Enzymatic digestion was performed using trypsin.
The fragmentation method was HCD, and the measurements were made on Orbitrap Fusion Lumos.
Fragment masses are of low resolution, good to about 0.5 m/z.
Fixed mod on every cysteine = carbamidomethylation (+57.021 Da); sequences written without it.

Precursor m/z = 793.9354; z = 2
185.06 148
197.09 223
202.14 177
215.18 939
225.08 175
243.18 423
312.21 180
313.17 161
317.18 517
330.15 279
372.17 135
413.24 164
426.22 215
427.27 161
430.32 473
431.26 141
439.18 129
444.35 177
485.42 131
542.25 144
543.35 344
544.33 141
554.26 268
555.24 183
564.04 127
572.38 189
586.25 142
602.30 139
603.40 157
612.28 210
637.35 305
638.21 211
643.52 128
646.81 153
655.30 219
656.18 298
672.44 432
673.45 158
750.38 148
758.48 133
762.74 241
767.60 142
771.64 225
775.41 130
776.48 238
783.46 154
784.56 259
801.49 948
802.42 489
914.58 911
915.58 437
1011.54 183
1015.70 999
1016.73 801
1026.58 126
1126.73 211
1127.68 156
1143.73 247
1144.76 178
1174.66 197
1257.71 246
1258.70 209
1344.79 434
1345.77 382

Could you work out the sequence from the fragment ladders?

The neutral mass calculated from the precursor m/z 793.9354 and charge 2+ is 1585.856 Da.

The y-ion series, read from the C-terminus, with a start of 19.018 (water plus a proton):
y(n) 317.18: +298.16 = residues left unassigned
y(n) 430.32: +113.14 = L/I
y(n) 543.35: +113.03 = L/I
y(n) 672.44: +129.09 = E
y(n) 801.49: +129.05 = E
y(n) 914.58: +113.09 = L/I
y(n) 1015.70: +101.12 = T
y(n) 1143.73: +128.03 = K/Q
y(n) 1257.71: +113.98 = N
y(n) 1344.79: +87.08 = S
MH+ - last y ion: 242.07 = possibly E + L/I, or K/Q + N (order not shown)

Series: b; read from: N-terminus; start: a proton (1.007):
b2 243.18: +242.17 = possibly E + L/I, or K/Q + N (order not shown)
b3 330.15: +86.97 = S
b4 444.35: +114.20 = N

So far the sequence reads <242.17>SN(K/Q)TLEELL<298.16>, with masses in place of the unread parts. Mass does not tell L from I, so L stands for either.

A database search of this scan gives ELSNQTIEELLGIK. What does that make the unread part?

EL weighs 242.127, for the gap of 242.17.
GIK weighs 298.200, for the gap of 298.16.
The whole peptide comes to 1585.856 Da, against 1585.856 measured.

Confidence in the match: 0.99
Peaks accounted for: 317.18 y3+ | 430.32 y4+ | 543.35 y5+ | 672.44 y6+ | 801.49 y7+ | 914.58 y8+ | 1015.70 y9+ | 1143.73 y10+ | 1257.71 y11+ | 1344.79 y12+ | 243.18 b2+ | 330.15 b3+ | 444.35 b4+ | 783.46 y7-H2O+ | 225.08 b2-H2O+ | 312.21 b3-H2O+ | 426.22 b4-H2O+ | 554.26 b5-H2O+ | 655.30 b6-H2O+ | 1026.58 b9-H2O+ | 215.18 a2+ | 572.38 b5+ or y10++ | 431.26 y4+ iso1 | 802.42 y7+ iso1 | 915.58 y8+ iso1 | 1016.73 y9+ iso1 | 1144.76 y10+ iso1 | 1258.70 y11+ iso1 | 1345.77 y12+ iso1